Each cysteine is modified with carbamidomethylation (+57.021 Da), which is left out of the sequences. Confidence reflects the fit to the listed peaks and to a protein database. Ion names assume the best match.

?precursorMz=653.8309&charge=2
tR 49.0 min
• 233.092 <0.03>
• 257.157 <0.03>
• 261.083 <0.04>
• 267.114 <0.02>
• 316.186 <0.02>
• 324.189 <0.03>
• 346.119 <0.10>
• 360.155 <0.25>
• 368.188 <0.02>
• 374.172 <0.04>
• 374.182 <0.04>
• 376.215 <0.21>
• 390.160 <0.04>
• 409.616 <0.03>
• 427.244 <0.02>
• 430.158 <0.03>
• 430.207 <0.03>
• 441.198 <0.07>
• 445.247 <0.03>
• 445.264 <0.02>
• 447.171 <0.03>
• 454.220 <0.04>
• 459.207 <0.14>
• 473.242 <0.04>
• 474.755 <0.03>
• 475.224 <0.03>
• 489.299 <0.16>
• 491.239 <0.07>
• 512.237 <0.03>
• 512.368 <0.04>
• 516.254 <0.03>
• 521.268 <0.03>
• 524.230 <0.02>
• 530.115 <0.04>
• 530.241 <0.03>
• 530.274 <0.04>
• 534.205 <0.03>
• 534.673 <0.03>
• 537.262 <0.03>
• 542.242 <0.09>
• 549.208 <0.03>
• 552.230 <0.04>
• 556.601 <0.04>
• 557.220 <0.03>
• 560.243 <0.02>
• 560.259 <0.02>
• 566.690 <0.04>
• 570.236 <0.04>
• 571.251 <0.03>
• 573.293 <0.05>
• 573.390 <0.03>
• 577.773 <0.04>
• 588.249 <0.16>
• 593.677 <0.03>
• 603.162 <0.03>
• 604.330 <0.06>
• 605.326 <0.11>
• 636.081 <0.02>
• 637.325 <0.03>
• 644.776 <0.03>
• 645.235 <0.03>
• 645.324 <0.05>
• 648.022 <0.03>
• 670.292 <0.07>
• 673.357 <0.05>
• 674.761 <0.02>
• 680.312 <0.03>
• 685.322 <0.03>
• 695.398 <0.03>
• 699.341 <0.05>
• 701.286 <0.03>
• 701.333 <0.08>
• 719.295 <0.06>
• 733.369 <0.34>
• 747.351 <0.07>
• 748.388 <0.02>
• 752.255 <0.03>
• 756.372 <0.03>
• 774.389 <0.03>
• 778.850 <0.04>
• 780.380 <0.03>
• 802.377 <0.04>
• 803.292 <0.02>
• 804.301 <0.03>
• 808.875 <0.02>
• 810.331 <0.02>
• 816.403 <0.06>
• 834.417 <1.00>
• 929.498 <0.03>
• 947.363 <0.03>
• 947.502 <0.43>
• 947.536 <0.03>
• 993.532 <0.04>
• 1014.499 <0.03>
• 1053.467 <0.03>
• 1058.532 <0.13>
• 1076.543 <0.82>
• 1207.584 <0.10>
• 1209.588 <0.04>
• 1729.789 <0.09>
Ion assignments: 834.417 -> y7, 1076.543 -> y9, 947.502 -> y8, 733.369 -> y6, 360.155 -> b3, 376.215 -> y3, 489.299 -> y4, 459.207 -> internal-LTED, 1058.532 -> y9-H2O, 1207.584 -> y10, 604.330 -> y5, 816.403 -> y7-H2O, 645.324 -> prec-NH3 2+, 473.242 -> b4, 374.172 -> internal-MEL, 685.322 -> b6-H2O, 257.157 -> y2-H2O, 475.224 -> internal-MELT, 445.247 -> a4, 929.498 -> y8-H2O
Proposed sequence: VMELTEDLTQK
Est. probability: 0.99
Modified residues: none; Share of listed intensity explained: 56%; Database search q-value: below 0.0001; Neutral mass: 1305.647 Da; Residues the ladder does not order: T9-K11

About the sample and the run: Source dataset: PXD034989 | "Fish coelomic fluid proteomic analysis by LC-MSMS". The enzyme used for digestion was trypsin. Instrument: timsTOF Pro.